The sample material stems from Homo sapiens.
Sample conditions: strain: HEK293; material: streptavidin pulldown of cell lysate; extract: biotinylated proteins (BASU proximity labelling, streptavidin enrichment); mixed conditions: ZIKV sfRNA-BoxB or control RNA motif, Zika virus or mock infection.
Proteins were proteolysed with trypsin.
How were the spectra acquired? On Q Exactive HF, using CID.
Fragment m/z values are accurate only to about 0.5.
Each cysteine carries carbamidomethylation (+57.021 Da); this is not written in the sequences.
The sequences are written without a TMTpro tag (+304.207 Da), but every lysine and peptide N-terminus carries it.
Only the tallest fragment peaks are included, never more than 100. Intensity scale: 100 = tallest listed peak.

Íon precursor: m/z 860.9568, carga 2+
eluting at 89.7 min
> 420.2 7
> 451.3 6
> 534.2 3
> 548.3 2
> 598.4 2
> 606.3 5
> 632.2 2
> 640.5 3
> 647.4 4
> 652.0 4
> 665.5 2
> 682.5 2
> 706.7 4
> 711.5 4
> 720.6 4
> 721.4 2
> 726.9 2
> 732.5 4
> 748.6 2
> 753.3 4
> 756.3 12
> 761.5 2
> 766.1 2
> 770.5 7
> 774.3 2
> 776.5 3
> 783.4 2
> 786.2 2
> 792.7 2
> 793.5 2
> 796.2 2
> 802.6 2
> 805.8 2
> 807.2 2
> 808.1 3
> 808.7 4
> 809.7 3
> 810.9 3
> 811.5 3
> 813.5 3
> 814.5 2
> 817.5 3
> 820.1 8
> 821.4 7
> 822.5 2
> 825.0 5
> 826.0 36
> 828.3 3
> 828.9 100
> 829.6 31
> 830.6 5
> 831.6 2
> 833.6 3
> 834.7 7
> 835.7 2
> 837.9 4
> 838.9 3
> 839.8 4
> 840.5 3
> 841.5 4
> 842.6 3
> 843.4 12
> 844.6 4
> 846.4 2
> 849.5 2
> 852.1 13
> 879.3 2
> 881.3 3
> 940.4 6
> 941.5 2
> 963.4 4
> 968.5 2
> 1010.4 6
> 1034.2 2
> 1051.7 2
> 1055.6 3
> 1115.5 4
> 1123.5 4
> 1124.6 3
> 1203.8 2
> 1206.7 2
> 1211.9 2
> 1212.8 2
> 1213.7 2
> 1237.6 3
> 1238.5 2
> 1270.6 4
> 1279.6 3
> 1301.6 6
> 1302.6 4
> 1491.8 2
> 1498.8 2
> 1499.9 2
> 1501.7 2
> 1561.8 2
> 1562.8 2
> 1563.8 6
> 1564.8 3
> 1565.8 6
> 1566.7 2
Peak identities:
ion	m/z
y1	451.3
y2	598.4
y3	711.5
y4	840.5
y5	968.5
y6	1115.5
y8	1301.6
b1	420.2
b3	606.3
b4	753.3
b5	881.3
b6	1010.4
b7	1123.5
b8	1270.6
p-H2O(2+)	852.1
b7 M+1	1124.6
y8 M+1	1302.6
Potential peptides:
* DGEFQELM[+15.9949]K (prob. 90%)
Calculated mass: 1719.8999 Da
Mass error: -0.5 ppm
Bond coverage: 7 of 8
From protein: Mediator of RNA polymerase II transcription subunit 4 (MED4, Q9NPJ6)
Observed mass: 1719.899 Da